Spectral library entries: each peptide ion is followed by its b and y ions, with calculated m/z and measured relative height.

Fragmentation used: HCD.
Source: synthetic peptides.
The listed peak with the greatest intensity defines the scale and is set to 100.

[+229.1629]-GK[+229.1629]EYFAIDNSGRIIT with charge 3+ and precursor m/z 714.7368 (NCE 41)
<peaks>
<120.066, 5> = y1
<233.150, 6> = y2
<287.192, 7> = b1
<322.728, 6> = b2^2+
<387.250, 66> = b3^2+
<468.781, 56> = b4^2+
<542.316, 79> = b5^2+
<559.356, 6> = y5
<577.834, 100> = b6^2+
<634.376, 26> = b7^2+
<644.450, 2> = b2
<646.388, 11> = y6
<691.890, 71> = b8^2+
<748.911, 19> = b9^2+
<760.431, 64> = y7
<773.492, 7> = b3
<792.427, 8> = b10^2+
<820.938, 22> = b11^2+
<875.458, 21> = y8
<928.509, 7> = y14^2+
<936.555, 6> = b4
<988.542, 12> = y9
<1059.579, 17> = y10
<1083.624, 5> = b5
<1154.661, 6> = b6
<1206.648, 8> = y11
<1369.711, 7> = y12
</peaks>

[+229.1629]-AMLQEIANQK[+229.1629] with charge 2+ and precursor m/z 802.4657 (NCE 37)
<peaks>
<301.207, 90> = b1
<376.276, 48> = y1
<432.248, 100> = b2
<504.334, 32> = y2
<545.332, 55> = b3
<618.377, 41> = y3
<673.390, 54> = b4
<689.414, 52> = y4
<915.517, 34> = b6
<931.541, 18> = y6
<986.554, 20> = b7
<1059.600, 15> = y7
<1100.597, 12> = b8
<1172.684, 10> = y8
<1228.656, 5> = b9
<1303.724, 8> = y9
</peaks>

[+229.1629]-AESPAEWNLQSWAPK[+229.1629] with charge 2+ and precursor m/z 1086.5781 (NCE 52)
<peaks>
<301.207, 89> = b1
<376.276, 39> = y1
<430.250, 100> = b2
<473.328, 44> = y2
<517.282, 55> = b3
<544.366, 4> = y3
<614.335, 7> = b4
<685.372, 25> = b5
<814.414, 23> = b6
<1000.494, 2> = b7
<1114.537, 2> = b8
</peaks>

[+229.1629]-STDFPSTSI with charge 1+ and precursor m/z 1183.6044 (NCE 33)
<peaks>
<219.134, 1> = y2
<317.202, 6> = b1
<418.250, 6> = b2
<504.266, 7> = y5
<533.277, 100> = b3
<651.335, 3> = y6
<680.345, 43> = b4
<777.398, 5> = b5
<864.430, 8> = b6
<965.478, 6> = b7
<1052.510, 4> = b8
</peaks>

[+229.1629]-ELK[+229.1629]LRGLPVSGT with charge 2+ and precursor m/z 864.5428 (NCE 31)
<peaks>
<264.119, 7> = y3
<359.213, 35> = b1
<460.240, 59> = y5
<472.297, 19> = b2
<578.384, 24> = b6^2+
<634.926, 89> = b7^2+
<683.453, 41> = b8^2+
<685.440, 74> = y11^2+
<732.987, 100> = b9^2+
<776.503, 81> = b10^2+
<805.014, 96> = b11^2+
<829.555, 33> = b3
<899.531, 31> = y9
<942.639, 15> = b4
<1098.740, 15> = b5
<1256.789, 31> = y10
<1268.845, 48> = b7
<1369.873, 67> = y11
</peaks>

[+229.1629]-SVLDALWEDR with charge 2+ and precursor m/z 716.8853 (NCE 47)
<peaks>
<175.119, 81> = y1
<290.146, 31> = y2
<317.202, 43> = b1
<416.271, 26> = b2
<419.188, 4> = y3
<529.355, 12> = b3
<605.268, 7> = y4
<644.382, 100> = b4
<715.419, 41> = b5
<718.352, 3> = y5
<789.389, 32> = y6
<828.503, 9> = b6
<904.416, 3> = y7
<1017.500, 2> = y8
<1116.568, 1> = y9
</peaks>

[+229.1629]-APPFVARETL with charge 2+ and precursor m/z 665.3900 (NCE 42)
<peaks>
<132.102, 5> = y1
<233.150, 6> = y2
<301.207, 100> = b1
<398.260, 15> = b2
<466.764, 8> = y8^2+
<484.798, 9> = b7^2+
<515.290, 11> = y9^2+
<518.293, 6> = y4
<549.319, 2> = b8^2+
<589.330, 11> = y5
<599.843, 2> = b9^2+
<642.381, 47> = b4
<688.399, 14> = y6
<741.450, 16> = b5
<812.487, 7> = b6
<835.467, 15> = y7
<932.520, 30> = y8
<1029.573, 59> = y9
</peaks>

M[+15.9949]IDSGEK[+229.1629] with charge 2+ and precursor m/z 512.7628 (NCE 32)
<peaks>
<261.127, 32> = b2
<376.154, 18> = b3
<376.276, 28> = y1
<463.186, 4> = b4
<505.318, 15> = y2
<562.340, 40> = y3
<649.250, 2> = b6
<649.372, 55> = y4
<764.399, 100> = y5
<877.483, 7> = y6
</peaks>

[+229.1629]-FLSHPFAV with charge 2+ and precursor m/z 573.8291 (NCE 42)
<peaks>
<118.086, 2> = y1
<189.123, 4> = y2
<336.192, 4> = y3
<357.710, 24> = b4^2+
<377.239, 37> = b1
<406.237, 3> = b5^2+
<433.245, 4> = y4
<479.771, 2> = b6^2+
<490.323, 42> = b2
<577.355, 100> = b3
<714.414, 32> = b4
</peaks>

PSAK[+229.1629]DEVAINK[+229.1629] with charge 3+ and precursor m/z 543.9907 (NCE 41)
<peaks>
<185.092, 20> = b2
<256.129, 4> = b3
<307.197, 33> = b4^2+
<364.711, 46> = b5^2+
<376.276, 48> = y1
<429.232, 19> = b6^2+
<478.766, 5> = b7^2+
<490.319, 100> = y2
<514.285, 3> = b8^2+
<603.403, 45> = y3
<613.387, 14> = b4
<674.440, 60> = y4
<687.922, 2> = y8^2+
<723.440, 6> = y9^2+
<728.414, 15> = b5
<766.956, 11> = y10^2+
<773.508, 16> = y5
<857.457, 12> = b6
<902.551, 6> = y6
<956.525, 5> = b7
<1017.578, 3> = y7
<1027.562, 5> = b8
</peaks>

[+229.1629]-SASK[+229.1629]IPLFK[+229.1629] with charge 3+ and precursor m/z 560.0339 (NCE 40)
<peaks>
<317.202, 11> = b1
<376.276, 25> = y1
<388.239, 8> = b2
<416.768, 54> = b4^2+
<473.310, 40> = b5^2+
<475.271, 7> = b3
<521.837, 4> = b6^2+
<523.344, 32> = y2
<578.379, 18> = b7^2+
<602.415, 3> = y6^2+
<636.428, 11> = y3
<645.931, 4> = y7^2+
<651.913, 5> = b8^2+
<681.450, 6> = y8^2+
<733.481, 100> = y4
<832.529, 11> = b4
<846.565, 9> = y5
<945.613, 7> = b5
<1155.750, 2> = b7
</peaks>

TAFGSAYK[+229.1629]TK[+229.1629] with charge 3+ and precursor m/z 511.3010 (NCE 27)
<peaks>
<173.092, 24> = b2
<320.160, 5> = b3
<376.276, 6> = y1
<377.182, 2> = b4
<417.794, 16> = y3^2+
<477.323, 12> = y2
<499.326, 34> = y4^2+
<528.290, 1> = b8^2+
<534.845, 27> = y5^2+
<535.251, 1> = b6
<578.361, 34> = y6^2+
<606.871, 100> = y7^2+
<680.405, 100> = y8^2+
<715.924, 6> = y9^2+
</peaks>

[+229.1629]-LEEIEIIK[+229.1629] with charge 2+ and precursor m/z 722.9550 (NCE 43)
<peaks>
<343.254, 49> = b1
<376.276, 92> = y1
<472.297, 57> = b2
<489.360, 52> = y2
<601.339, 98> = b3
<602.444, 32> = y3
<714.424, 43> = b4
<731.486, 24> = y4
<843.466, 100> = b5
<956.550, 30> = b6
<973.613, 7> = y6
<1069.634, 8> = b7
<1102.656, 8> = y7
</peaks>